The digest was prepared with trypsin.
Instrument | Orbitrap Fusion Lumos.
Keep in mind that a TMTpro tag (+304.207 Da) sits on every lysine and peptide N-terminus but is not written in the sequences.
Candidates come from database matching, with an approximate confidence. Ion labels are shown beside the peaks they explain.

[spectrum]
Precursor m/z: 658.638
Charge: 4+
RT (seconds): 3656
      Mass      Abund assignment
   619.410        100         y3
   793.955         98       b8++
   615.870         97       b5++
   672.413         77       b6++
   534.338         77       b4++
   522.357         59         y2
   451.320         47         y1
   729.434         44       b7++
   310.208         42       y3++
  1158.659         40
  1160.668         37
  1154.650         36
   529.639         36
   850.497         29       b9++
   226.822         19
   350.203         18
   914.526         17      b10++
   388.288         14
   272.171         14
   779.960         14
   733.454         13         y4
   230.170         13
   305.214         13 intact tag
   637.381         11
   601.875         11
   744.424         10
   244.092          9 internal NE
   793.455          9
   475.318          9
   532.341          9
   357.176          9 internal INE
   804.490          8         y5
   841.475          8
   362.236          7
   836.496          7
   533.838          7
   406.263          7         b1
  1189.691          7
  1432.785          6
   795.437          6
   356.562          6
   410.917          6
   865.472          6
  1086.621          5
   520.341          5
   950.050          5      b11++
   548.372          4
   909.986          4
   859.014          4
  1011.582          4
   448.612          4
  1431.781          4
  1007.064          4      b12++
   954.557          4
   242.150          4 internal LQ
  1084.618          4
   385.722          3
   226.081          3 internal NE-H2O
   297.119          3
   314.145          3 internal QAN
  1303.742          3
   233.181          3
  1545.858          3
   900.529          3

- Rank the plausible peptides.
  TTQKYINELQANPAK, 0.99

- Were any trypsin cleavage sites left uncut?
  After K4; 1 in total.

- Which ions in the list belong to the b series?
  b1, b4, b5, b6, b7, b8, b9, b10, b11 and b12.

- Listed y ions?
  y1, y2, y3, y4 and y5.